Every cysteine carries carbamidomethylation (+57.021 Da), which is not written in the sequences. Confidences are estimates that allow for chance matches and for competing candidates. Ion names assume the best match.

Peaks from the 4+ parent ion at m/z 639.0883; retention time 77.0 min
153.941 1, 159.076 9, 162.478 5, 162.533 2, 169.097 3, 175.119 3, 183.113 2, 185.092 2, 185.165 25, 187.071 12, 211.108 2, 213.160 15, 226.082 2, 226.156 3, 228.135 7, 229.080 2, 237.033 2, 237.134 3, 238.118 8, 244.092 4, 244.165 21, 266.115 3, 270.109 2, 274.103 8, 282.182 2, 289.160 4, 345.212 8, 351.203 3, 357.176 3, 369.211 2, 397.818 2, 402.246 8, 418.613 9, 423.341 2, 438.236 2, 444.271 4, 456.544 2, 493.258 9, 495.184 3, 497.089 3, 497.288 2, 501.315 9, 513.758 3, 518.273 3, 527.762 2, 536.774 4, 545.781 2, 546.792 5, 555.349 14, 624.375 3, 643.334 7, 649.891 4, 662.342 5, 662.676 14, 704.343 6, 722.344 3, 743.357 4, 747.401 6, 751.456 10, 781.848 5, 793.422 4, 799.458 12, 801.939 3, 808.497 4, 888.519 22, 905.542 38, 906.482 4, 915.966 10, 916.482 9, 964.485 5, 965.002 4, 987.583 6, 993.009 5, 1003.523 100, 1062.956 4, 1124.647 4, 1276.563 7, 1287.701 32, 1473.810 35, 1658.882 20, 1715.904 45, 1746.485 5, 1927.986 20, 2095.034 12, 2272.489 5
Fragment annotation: {"175.12": "y1", "289.16": "y3", "402.25": "y4", "501.32": "y5", "751.46": "y7", "888.52": "y8", "987.58": "y9", "1124.65": "y10", "1287.70": "y11", "1473.81": "y13", "1658.88": "y15", "1715.90": "y16", "915.97": "y17 2+", "1927.99": "y18", "964.49": "y18 2+", "643.33": "y18 3+", "993.01": "y19 2+", "662.34": "y19 3+", "743.36": "y21 3+", "213.16": "b2", "185.17": "a2", "228.14": "internal LGG", "270.11": "internal GPD", "357.18": "internal LNE"}
Putative peptide: LVLNEGPDGGQSVYHVHIHVLGGR
Probability: 0.99
Alternative assignments: none close
Mods: none
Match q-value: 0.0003
Order taken from the database: L1-V2, N4-E5, G10-Q11, S12-V13, I18-H19

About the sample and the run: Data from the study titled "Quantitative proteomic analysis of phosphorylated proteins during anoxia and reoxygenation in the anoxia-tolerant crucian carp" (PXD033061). Sample organism: Carassius carassius. Brain tissue lysed, acetone-precipitated, reduced, alkylated and trypsin-digested; phosphopeptides enriched on TiO2; nano-LC C18 50 cm, 180 min gradient; Q Exactive data-dependent top-10 HCD, label-free quantitation. Sample conditions: material: brain; extract: phosphopeptides (TiO2 enrichment). Protease for the digest: trypsin. These spectra were measured on Q Exactive.